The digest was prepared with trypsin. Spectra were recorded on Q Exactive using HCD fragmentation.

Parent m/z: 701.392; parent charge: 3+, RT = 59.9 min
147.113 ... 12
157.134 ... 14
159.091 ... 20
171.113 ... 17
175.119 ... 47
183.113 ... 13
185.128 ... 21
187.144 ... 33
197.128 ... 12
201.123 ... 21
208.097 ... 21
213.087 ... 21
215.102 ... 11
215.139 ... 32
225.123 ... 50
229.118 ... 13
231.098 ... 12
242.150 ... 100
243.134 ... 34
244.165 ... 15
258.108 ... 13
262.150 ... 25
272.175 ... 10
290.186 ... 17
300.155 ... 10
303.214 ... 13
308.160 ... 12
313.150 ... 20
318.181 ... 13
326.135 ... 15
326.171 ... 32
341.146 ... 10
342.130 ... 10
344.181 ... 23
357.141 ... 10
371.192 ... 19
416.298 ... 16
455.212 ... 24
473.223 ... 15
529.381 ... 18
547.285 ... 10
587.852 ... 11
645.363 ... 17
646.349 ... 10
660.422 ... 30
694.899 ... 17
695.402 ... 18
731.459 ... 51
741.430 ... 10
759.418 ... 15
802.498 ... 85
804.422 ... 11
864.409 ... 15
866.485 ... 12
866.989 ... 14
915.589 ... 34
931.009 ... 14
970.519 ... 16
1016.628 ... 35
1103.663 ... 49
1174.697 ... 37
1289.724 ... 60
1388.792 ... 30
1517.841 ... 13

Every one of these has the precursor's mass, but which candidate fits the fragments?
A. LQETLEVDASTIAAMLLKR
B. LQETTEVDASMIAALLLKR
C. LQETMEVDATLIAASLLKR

A, i.e. LQETLEVDASTIAAMLLKR.

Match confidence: confident
What each peak is:
int IA-CO: 157.134
y1: 175.119
int IA: 185.128
int TL-CO: 187.144
int TL-H2O: 197.128
int EV-CO: 201.123
int ET-H2O: 213.087
int VD: 215.102
int TL: 215.139
b2-NH3: 225.123
int EV: 229.118
int ET: 231.098
b2: 242.150
int LE: 243.134
int QE: 258.108
y2: 303.214
int ETL-H2O: 326.171
int ETL: 344.181
b3: 371.192
y3: 416.298
b4-NH3: 455.212
int ETLE: 473.223
y4: 529.381
y11^2: 587.852
y12^2: 645.363
y5: 660.422
y13^2: 694.899
y13^2 M+1: 695.402
y6: 731.459
y14^2: 759.418
y7: 802.498
y16^2: 866.485
y16^2 M+1: 866.989
y8: 915.589
y17^2: 931.009
y9: 1016.628
y10: 1103.663
y11: 1174.697
y12: 1289.724
y13: 1388.792
y14: 1517.841